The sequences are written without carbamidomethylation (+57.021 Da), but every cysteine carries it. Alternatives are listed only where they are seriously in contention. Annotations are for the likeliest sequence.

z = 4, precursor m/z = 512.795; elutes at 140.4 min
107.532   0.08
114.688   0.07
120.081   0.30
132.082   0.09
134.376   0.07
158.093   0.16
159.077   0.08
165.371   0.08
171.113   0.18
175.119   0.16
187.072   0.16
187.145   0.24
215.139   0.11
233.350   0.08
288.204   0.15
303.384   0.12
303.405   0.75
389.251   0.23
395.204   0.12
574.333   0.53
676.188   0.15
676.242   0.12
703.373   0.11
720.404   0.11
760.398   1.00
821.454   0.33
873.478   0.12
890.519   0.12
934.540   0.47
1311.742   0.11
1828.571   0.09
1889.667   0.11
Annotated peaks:
760.398 y(7)
574.333 y(5)
934.540 b(9)
821.454 b(8)
187.145 a(2)
389.251 y(3)
171.113 internal LG
175.119 y(1)
158.093 y(1)-NH3
187.072 internal GE
288.204 y(2)
873.478 y(8)
703.373 y(6)
215.139 b(2)
159.077 internal GE-CO
Suggested sequence: TLGDHLALLIGAIGENATIR
Estimated confidence: firm
Lower-ranked matches: none found
PTMs: none | Chemical formula: C90H154N26O28 | Matched intensity: 61% | Cleavages seen: 10 of 19 | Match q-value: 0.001 | Observed mass: 2047.151 Da

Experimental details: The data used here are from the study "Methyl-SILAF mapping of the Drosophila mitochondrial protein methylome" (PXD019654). Sample origin: Drosophila melanogaster. The sample was digested using trypsin. Fragmentation technique: HCD.